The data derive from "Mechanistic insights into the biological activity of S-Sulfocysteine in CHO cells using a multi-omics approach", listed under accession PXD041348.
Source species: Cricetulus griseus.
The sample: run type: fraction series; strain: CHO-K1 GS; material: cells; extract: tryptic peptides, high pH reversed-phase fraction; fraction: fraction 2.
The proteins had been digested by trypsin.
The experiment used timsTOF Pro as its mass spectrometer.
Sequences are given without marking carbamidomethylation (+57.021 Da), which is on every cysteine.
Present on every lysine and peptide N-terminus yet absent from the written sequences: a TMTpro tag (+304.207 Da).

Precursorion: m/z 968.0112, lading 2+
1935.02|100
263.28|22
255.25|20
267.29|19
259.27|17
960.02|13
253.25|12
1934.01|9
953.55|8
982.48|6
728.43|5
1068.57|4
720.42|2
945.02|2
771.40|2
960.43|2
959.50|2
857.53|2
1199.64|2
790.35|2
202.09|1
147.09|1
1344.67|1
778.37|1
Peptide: AGASEFDPQYNK
How sure: 0.85
Also possible: none of these (0.15)
PTMs: only the fixed ones
Precursor error: +2.5 ppm
Share of listed intensity explained: 49%
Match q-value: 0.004
Neutral mass: 1934.008 Da
Order not fixed by the main ion series: A1-S4, E5-F6, P8-Q9, Y10-K12
Annotation: 728.43 [y3]; 953.55 [y5]; 1068.57 [y6]; 1344.67 [y8]; 982.48 [b7]; 959.50 [precursor-NH3++]; 1935.02 [precursor]